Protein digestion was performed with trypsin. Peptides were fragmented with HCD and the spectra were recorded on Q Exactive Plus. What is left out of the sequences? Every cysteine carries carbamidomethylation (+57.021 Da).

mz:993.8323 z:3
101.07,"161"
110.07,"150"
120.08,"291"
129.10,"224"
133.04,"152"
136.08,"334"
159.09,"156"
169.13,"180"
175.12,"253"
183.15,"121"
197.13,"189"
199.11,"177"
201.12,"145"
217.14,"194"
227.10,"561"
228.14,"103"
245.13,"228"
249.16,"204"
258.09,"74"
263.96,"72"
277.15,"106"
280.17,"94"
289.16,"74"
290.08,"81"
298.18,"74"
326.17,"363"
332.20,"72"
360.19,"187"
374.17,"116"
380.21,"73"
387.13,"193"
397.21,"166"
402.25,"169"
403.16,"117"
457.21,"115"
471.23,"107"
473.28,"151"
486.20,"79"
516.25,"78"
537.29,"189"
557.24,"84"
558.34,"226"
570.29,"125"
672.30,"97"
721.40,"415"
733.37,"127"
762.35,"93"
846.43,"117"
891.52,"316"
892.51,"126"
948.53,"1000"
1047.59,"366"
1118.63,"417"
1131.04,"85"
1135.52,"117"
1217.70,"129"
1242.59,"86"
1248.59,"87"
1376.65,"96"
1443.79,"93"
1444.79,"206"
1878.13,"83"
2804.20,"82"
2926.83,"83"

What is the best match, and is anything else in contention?
LMEPVYLCEIQCPEVAVGGIYGVLNR - 99%

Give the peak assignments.
101.07 imm. Q; 133.04 imm. C(cam); 136.08 imm. Y; 169.13 internal PV-CO; 175.12 y1; 197.13 internal PV; 199.11 internal EP-CO; 217.14 a2; 227.10 internal EP; 228.14 internal LN; 245.13 b2; 249.16 internal YL-CO; 258.09 internal CP; 277.15 internal YL; 289.16 y2; 290.08 internal CE; 326.17 internal EPV; 360.19 internal PVY; 374.17 b3; 387.13 internal CPE; 397.21 internal PEVA; 402.25 y3; 403.16 internal LCE; 471.23 b4; 473.28 internal PVYL; 516.25 internal LCEI; 558.34 y5; 570.29 b5; 721.40 y6; 733.37 b6; 846.43 b7; 891.52 y8; 948.53 y9; 1047.59 y10; 1118.63 y11; 1135.52 b9; 1217.70 y12; 1248.59 b10; 1376.65 b11; 1443.79 y14

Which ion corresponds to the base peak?
The ion observed at m/z 948.53 is y9. It represents the last 9 residues (GGIYGVLNR), charge 1+.

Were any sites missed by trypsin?
No site was missed.

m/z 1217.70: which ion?
The identity of the m/z 1217.70 peak is y12: the last 12 residues (VAVGGIYGVLNR), charge 1+.

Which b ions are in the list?
b2, b3, b4, b5, b6, b7, b9, b10 and b11.